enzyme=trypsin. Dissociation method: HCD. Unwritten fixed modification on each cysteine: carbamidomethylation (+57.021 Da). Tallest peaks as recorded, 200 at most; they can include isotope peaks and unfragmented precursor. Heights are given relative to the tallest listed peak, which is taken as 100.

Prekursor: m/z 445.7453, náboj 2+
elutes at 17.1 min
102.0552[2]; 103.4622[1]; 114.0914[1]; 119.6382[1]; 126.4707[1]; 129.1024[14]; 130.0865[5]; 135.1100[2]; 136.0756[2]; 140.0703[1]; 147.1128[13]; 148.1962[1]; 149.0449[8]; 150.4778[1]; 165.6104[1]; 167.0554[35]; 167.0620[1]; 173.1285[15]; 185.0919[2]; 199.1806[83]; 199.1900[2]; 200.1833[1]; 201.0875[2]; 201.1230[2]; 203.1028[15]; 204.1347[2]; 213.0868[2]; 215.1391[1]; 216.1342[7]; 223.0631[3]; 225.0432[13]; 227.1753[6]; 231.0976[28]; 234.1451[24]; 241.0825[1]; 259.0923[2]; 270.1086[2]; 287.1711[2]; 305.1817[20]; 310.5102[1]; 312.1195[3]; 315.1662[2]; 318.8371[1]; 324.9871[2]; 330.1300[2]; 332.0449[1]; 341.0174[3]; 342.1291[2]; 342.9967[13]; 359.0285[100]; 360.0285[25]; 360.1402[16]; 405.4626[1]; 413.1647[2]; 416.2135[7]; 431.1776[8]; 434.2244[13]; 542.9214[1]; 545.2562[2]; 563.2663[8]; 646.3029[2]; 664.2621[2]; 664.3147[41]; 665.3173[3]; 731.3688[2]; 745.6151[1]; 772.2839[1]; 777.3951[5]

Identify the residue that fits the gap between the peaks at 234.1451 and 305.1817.
The gap comes to 71.0366. The residue that fits is alanine (A), residue mass 71.0371.

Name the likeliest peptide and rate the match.
LITEEASK
Certainty: 0.99

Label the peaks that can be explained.
199.1806 = a2, 664.3147 = y6, 231.0976 = TE internal, 234.1451 = y2, 305.1817 = y3, 360.1402 = TEE internal, 203.1028 = TE-28 internal, 129.1024 = y1-18, 434.2244 = y4, 147.1128 = y1, 431.1776 = TEEA internal, 563.2663 = y5, 416.2135 = y4-18, 216.1342 = y2-18, 227.1753 = b2, 130.0865 = y1-17, 777.3951 = y7, 312.1195 = EEA-18 internal, 665.3173 = y6 M+1, 646.3029 = y6-18, 342.1291 = TEE-18 internal, 201.0875 = EA internal, 545.2562 = y5-18, 213.0868 = TE-18 internal, 259.0923 = EE internal, 330.1300 = EEA internal, 102.0552 = imm(E), 287.1711 = y3-18, 215.1391 = IT internal, 200.1833 = a2 M+1, 241.0825 = EE-18 internal

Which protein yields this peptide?
Isocitrate dehydrogenase [NAD] subunit alpha, mitochondrial (Idh3a, Q9D6R2), residues 170 to 177.

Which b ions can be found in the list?
b2.